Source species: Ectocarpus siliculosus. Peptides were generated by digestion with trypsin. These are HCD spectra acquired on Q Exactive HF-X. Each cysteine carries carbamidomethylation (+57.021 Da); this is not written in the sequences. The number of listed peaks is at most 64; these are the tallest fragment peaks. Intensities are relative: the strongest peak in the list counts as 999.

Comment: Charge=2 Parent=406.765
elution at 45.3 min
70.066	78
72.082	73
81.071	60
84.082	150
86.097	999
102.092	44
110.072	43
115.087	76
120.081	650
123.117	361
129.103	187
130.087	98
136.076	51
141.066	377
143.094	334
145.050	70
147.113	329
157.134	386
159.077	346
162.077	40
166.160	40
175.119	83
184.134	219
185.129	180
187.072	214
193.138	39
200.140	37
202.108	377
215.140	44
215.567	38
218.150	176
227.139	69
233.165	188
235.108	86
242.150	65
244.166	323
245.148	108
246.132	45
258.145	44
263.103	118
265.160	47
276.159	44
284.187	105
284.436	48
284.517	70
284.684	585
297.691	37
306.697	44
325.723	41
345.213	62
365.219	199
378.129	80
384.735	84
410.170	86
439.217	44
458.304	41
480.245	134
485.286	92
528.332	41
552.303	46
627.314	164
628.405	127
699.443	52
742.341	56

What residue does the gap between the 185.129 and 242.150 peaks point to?
Delta = 57.021; match: glycine (G) (residue mass 57.021).

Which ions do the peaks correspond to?
y1 +K 147.113, y2 +P 244.166, y3 +T 345.213, y4 +L 458.304, y6 +GI 628.405, y7 +A 699.443, b2 +LA 185.129, b3 +G 242.150, y1-H2O 129.103, y1-NH3 130.087, y2-NH3 227.139, a2 157.134, imm. P 70.066, imm. K-NH3 84.082, imm. L/I 86.097

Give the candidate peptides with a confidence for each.
1. LAGILTPK, probability 0.99
Likely interfering peptide: ADFDFAK (2+), giving b2 187.072, y2 218.150, y3 365.219, y4 480.245, y5 627.314, y6 742.341